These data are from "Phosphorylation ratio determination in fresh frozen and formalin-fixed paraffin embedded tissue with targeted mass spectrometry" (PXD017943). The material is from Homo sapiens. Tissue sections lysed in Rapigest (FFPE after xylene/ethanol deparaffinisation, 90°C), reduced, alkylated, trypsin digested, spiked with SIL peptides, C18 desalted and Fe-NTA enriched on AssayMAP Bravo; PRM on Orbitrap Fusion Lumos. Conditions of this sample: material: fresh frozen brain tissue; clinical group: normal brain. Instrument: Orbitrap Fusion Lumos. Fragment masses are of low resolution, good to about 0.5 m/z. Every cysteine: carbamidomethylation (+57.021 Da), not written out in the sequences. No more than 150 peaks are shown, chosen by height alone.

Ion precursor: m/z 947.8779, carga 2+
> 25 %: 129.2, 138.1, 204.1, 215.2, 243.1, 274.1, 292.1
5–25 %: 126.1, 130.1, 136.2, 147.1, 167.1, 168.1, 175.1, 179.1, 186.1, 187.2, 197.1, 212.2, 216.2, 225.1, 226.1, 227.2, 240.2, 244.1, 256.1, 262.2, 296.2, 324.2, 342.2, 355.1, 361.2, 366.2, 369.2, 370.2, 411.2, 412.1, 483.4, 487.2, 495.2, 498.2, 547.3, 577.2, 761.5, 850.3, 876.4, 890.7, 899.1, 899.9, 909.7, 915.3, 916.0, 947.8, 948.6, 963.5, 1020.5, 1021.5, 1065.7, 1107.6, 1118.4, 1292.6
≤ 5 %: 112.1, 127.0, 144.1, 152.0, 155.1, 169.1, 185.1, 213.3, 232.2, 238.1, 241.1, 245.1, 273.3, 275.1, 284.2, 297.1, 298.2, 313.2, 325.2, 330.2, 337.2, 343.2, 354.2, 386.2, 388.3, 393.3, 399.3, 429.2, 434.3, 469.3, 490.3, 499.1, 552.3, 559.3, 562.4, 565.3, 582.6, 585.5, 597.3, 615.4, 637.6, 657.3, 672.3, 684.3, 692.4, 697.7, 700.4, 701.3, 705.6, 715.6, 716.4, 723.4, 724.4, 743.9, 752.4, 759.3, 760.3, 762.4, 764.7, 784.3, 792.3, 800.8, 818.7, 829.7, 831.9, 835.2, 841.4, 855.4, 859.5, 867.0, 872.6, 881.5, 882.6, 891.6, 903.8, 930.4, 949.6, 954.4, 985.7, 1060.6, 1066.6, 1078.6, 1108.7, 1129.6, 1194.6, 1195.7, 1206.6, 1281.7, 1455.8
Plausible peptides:
  ELVSSSSSGSDS(ph)DSEVDK, 0.70
  ELVSSSSSGS(ph)DSDSEVDK, 0.15
  ELVSSSSSGSDSDS(ph)EVDK, 0.10
Source protein: Activated RNA polymerase II transcriptional coactivator p15 (SUB1, P53999)
Residues: 6-23
Protein's organism: Homo sapiens
Observed mass: 1893.741 Da
Marked peaks (first sequence):
| m/z | ion |
|---|---|
| 129.2 | y1-H2O |
| 147.1 | y1 |
| 215.2 | a2 |
| 225.1 | b2-H2O |
| 243.1 | b2 |
| 262.2 | y2 |
| 324.2 | b3-H2O |
| 342.2 | b3 |
| 361.2 | y3 |
| 411.2 | b4-H2O |
| 429.2 | b4 |
| 490.3 | y4 |
| 498.2 | b5-H2O |
| 577.2 | y5 |
| 672.3 | b7-H2O |
| 692.4 | y6 |
| 841.4 | y7-H2O |
| 859.5 | y7 |
| 876.4 | y8-H3PO4 |
| 899.1 | parent-H3PO4++ |
| 963.5 | y9-H3PO4 |
| 1020.5 | y10-H3PO4 |
| 1021.5 | y10-H3PO4 isotope |
| 1107.6 | y11-H3PO4 |
| 1108.7 | y11-H3PO4 isotope |
| 1118.4 | y10 |